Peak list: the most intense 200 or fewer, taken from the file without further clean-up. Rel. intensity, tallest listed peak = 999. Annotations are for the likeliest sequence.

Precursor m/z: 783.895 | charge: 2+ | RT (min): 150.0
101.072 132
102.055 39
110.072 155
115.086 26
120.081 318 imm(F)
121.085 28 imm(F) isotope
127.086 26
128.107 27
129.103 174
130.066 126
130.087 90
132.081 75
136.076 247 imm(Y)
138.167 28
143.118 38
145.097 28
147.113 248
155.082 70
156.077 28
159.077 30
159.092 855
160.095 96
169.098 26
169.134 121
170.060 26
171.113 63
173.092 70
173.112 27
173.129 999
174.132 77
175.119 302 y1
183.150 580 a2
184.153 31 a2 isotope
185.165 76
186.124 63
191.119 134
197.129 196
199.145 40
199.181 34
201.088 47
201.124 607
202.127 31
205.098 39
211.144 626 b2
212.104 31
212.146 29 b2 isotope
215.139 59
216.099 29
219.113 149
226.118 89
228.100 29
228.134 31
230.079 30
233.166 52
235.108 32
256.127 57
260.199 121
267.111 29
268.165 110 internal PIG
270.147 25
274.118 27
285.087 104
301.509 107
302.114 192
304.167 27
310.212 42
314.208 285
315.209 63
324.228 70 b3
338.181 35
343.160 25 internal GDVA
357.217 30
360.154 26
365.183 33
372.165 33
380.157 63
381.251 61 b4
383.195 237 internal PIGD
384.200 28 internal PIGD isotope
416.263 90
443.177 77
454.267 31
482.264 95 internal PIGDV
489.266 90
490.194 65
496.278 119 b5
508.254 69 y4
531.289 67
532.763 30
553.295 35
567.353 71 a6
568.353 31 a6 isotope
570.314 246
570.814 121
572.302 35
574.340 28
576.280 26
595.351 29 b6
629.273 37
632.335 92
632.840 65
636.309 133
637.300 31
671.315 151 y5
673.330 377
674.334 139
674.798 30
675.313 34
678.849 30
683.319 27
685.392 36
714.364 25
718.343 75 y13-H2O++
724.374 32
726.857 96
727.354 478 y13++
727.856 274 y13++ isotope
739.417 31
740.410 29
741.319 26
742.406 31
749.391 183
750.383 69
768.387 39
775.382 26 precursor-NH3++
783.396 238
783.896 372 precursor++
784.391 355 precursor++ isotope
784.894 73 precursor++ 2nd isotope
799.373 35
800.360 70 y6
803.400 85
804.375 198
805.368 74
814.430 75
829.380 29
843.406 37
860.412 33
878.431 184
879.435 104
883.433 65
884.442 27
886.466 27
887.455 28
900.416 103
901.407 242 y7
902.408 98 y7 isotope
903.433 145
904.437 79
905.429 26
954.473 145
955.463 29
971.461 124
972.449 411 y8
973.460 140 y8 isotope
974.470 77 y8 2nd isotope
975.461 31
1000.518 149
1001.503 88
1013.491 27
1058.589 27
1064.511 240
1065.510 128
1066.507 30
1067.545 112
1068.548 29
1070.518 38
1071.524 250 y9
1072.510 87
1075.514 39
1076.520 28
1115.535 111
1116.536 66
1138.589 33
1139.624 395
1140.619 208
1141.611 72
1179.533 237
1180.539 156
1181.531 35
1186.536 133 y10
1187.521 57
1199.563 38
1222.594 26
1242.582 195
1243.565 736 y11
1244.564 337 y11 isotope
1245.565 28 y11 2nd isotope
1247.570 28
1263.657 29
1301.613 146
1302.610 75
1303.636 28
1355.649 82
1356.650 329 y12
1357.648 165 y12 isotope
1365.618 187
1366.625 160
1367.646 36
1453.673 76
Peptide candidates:
1. LPIGDVATQ(+0.98)YFADR (confident)
Cleavages seen: 11 of 13 | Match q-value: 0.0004 | Stretches of unproven order: F11-D13

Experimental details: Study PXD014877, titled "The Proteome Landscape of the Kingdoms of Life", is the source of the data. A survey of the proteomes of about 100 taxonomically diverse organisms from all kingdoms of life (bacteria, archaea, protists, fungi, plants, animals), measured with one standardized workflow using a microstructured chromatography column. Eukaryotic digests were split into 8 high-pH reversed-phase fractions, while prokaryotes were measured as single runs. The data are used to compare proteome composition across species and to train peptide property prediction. Sample details: organism: Gallus gallus; fraction: high-pH fraction 7. Proteins were subjected to digestion with trypsin. Instrument and fragmentation method: Q Exactive, HCD.